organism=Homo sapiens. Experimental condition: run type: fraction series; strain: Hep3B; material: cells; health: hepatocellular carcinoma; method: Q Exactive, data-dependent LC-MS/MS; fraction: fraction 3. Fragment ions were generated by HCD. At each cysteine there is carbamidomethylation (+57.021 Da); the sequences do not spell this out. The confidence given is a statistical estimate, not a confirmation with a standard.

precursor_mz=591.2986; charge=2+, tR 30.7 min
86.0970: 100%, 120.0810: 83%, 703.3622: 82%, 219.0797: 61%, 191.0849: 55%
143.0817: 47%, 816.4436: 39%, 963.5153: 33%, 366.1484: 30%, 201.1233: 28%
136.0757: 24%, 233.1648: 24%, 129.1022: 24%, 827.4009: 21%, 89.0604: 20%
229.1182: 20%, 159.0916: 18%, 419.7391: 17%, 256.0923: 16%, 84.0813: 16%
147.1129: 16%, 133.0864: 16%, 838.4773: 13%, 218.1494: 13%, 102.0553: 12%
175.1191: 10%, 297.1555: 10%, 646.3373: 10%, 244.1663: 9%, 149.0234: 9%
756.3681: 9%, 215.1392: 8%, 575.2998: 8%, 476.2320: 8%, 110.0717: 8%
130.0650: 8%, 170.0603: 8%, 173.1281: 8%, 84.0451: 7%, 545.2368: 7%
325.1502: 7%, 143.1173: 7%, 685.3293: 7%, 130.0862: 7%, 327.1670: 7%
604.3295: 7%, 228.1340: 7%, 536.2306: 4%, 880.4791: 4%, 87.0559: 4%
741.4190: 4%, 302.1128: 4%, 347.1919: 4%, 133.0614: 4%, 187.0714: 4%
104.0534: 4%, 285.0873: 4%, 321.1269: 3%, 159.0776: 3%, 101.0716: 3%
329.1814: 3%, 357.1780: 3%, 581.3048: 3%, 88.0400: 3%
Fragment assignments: 147.1129 = y1 +K | 218.1494 = y2 +A | 347.1919 = y3 +E | 476.2320 = y4 +E | 575.2998 = y5 +V | 646.3373 = y6 +A | 703.3622 = y7 +G | 816.4436 = y8 +L | 963.5153 = y9 +F | 219.0797 = b2 +SM | 366.1484 = b3 +F | 129.1022 = y1-H2O | 130.0862 = y1-NH3 | 201.1233 = y2-NH3 | 329.1814 = y3-H2O | 191.0849 = a2 | 228.1340 = internal GAV | 229.1182 = internal VE | 357.1780 = internal GAVE | 84.0451 = E-H2O immonium | 84.0813 = K-NH3 immonium | 86.0970 = L/I immonium | 102.0553 = E immonium | 104.0534 = M immonium | 120.0810 = F immonium
ID: SMFLGAVEEAK
Confidence: 99%
Other contenders: -
Modified residues: none; Chemical formula: C52H84N12O17S; Explained intensity: 63%; Backbone bonds with an ion: 9 of 10; Precursor neutral mass: 1180.583 Da; Stretches of unproven order: S1-M2